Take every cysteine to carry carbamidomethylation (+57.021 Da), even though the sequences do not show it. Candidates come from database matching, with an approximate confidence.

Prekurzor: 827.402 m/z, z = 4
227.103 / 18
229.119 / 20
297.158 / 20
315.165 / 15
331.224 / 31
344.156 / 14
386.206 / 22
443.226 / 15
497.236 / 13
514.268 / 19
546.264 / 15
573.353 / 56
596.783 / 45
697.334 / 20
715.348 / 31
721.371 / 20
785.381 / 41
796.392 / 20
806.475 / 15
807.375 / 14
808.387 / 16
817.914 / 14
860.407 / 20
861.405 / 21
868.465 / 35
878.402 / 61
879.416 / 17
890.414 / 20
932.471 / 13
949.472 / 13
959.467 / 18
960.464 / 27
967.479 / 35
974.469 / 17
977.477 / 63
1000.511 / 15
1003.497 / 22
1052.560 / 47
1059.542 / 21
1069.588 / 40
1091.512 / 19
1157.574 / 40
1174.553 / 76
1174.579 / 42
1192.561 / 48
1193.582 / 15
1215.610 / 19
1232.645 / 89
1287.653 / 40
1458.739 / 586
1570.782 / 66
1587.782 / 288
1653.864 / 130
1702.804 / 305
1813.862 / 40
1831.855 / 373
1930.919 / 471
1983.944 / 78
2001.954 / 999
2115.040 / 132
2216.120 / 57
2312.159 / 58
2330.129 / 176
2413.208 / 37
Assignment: VASGAGASNYVNTIAVEDEPEYPGNLDLERR - 99%
Modified residues: none | Formula: C141H220N40O52 | Calculated mass: 3305.5800 Da | Matched intensity: 86% | Bond coverage: 19 of 30 | Stretches of unproven order: V1-G4, S8-N9, P20-E21, P23-D27, L28-E29
Annotated peaks:
227.103 / 18 [internal-EP]
229.119 / 20 [internal-VE]
297.158 / 20 [b4-H2O+]
315.165 / 15 [b4+]
331.224 / 31 [y2+]
344.156 / 14 [?]
386.206 / 22 [b5+]
443.226 / 15 [b6+]
497.236 / 13 [internal-PGNLD]
514.268 / 19 [b7+]
546.264 / 15 [?]
573.353 / 56 [y4+]
596.783 / 45 [?]
697.334 / 20 [b9-H2O+]
715.348 / 31 [b9+]
721.371 / 20 [y12-NH3++]
785.381 / 41 [y13-H2O++]
796.392 / 20 [?]
806.475 / 15 [?]
807.375 / 14 [?]
808.387 / 16 [?]
817.914 / 14 [?]
860.407 / 20 [?]
861.405 / 21 [?]
868.465 / 35 [?]
878.402 / 61 [b10+]
879.416 / 17 [?]
890.414 / 20 [?]
932.471 / 13 [?]
949.472 / 13 [a11+]
959.467 / 18 [b11-H2O+]
960.464 / 27 [?]
967.479 / 35 [?]
974.469 / 17 [y26+++]
977.477 / 63 [b11+]
1000.511 / 15 [?]
1003.497 / 22 [?]
1052.560 / 47 [y9-NH3+]
1059.542 / 21 [?]
1069.588 / 40 [y9+]
1091.512 / 19 [b12+]
1157.574 / 40 [?]
1174.553 / 76 [b13-H2O+]
1174.579 / 42 [?]
1192.561 / 48 [b13+]
1193.582 / 15 [?]
1215.610 / 19 [y10-NH3+]
1232.645 / 89 [y10+]
1287.653 / 40 [b14-H2O+]
1458.739 / 586 [y12+]
1570.782 / 66 [?]
1587.782 / 288 [y13+]
1653.864 / 130 [?]
1702.804 / 305 [y14+]
1813.862 / 40 [y15-H2O+]
1831.855 / 373 [y15+]
1930.919 / 471 [y16+]
1983.944 / 78 [y17-H2O+]
2001.954 / 999 [y17+]
2115.040 / 132 [y18+]
2216.120 / 57 [y19+]
2312.159 / 58 [y20-H2O+]
2330.129 / 176 [y20+]
2413.208 / 37 [?]

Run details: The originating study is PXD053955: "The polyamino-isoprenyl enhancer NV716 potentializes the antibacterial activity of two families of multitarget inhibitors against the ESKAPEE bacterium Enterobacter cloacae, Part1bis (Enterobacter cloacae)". Sampled organism(s): Enterobacter cloacae. Conditions of this sample: strain: ATCC 23355; material: cell lysate; extract: streptavidin enrichment of click-labelled proteins. Digestion enzyme: trypsin. Instrument of acquisition: Q Exactive Plus. The peak lists were processed by MaxQuant, which moves fragments of known charge to their 1+ m/z.